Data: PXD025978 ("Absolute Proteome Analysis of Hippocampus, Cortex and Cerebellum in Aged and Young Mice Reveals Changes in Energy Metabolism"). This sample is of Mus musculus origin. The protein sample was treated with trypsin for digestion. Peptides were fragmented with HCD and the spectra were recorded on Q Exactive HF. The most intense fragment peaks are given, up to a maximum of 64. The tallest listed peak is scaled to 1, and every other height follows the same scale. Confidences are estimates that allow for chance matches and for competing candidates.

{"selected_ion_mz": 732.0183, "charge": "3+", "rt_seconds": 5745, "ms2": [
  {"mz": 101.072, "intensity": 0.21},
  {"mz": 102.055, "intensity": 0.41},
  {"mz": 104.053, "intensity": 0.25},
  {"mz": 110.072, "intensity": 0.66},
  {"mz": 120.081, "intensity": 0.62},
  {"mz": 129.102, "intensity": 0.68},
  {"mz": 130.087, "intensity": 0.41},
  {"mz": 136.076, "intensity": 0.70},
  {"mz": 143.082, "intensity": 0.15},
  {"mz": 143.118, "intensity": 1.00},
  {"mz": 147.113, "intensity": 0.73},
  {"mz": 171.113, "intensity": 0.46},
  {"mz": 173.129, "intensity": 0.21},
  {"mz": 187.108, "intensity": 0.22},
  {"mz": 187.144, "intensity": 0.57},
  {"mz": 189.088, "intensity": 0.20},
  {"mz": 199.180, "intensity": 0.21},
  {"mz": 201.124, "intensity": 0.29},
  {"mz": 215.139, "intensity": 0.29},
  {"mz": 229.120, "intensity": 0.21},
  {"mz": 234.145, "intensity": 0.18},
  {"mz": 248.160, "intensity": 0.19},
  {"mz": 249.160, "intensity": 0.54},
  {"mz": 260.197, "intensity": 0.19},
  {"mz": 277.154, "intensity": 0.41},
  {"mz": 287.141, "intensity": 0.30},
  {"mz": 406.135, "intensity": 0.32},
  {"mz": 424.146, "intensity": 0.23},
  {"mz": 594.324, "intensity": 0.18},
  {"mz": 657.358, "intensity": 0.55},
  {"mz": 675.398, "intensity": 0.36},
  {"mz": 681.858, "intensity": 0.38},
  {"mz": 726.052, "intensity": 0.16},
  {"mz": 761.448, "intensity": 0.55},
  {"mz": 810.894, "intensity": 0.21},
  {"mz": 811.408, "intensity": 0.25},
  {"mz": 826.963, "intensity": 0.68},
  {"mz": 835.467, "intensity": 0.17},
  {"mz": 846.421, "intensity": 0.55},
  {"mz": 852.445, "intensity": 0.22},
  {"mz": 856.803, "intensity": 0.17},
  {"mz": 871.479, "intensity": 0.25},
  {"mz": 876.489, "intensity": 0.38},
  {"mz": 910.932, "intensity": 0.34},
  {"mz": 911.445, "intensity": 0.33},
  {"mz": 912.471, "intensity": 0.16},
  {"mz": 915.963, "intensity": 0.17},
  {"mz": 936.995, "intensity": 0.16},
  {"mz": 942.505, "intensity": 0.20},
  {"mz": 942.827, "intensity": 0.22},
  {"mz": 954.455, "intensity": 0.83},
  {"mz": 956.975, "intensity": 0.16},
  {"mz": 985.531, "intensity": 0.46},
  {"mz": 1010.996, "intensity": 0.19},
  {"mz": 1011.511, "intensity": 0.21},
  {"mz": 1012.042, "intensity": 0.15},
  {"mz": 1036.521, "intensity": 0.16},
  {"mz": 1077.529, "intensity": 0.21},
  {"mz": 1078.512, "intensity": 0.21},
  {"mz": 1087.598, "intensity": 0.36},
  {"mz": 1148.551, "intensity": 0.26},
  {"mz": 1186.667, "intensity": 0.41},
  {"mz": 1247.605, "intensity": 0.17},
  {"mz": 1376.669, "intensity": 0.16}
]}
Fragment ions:
102.055 → imm. E
104.053 → imm. M
120.081 → imm. F
129.102 → y1-H2O
130.087 → y1-NH3
147.113 → y1
234.145 → y2
287.141 → b2
594.324 → y5
681.858 → y12++
810.894 → y14++
846.421 → y15++
910.932 → y16++
954.455 → y17++
1010.996 → y18++
Call: [+42.0106]-MLSEAEEPREVATDVFNSK
ID confidence: 99%
Next best: none
Formula: C93H148N24O35S | Monoisotopic mass: 2193.0260 Da | Explained intensity: 29% | Protein: Tumor necrosis factor alpha-induced protein 8 (Tnfaip8, Q921Z5) | Neutral mass: 2193.033 Da